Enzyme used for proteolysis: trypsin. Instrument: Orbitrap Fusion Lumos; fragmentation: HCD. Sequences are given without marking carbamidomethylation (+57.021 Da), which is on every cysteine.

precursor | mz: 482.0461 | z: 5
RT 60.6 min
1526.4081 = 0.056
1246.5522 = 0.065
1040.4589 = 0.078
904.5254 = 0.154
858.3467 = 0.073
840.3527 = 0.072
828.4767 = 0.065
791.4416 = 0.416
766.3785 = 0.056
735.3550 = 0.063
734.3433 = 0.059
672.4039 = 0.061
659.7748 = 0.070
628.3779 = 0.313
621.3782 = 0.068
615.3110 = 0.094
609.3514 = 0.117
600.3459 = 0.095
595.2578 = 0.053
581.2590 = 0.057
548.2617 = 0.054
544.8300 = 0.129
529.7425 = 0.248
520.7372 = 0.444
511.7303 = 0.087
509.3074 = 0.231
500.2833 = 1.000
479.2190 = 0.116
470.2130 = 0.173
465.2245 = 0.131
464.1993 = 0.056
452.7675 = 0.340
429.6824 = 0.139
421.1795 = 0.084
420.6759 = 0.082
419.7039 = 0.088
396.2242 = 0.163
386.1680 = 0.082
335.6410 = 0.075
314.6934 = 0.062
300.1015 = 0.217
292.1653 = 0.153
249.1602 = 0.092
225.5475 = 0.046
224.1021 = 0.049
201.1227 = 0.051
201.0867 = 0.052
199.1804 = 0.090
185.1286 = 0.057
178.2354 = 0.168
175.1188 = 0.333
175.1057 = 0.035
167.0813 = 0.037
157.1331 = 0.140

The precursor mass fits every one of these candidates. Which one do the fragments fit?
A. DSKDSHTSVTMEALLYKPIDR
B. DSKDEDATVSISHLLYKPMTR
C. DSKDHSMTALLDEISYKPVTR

(A)
Matched b and y ions: 20 for A, 2 for B and 3 for C.

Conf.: 99%
Matched peaks:
175.12 y1
500.28 y4
628.38 y5
314.69 y5++
791.44 y6
396.22 y6++
904.53 y7
452.77 y7++
509.31 y8++
544.83 y9++
609.35 y10++
335.64 b6++
224.10 b6+++
386.17 b7++
858.35 b8
429.68 b8++
479.22 b9++
529.74 b10++
595.26 b11++
659.77 b12++
600.35 y10-H2O++
840.35 b8-H2O
420.68 b8-H2O++
470.21 b9-H2O++
1040.46 b10-H2O
520.74 b10-H2O++
157.13 int. AL-CO
185.13 int. AL
201.09 int. EA
201.12 int. VT
292.17 int. YK
421.18 b8-H2O++ isotope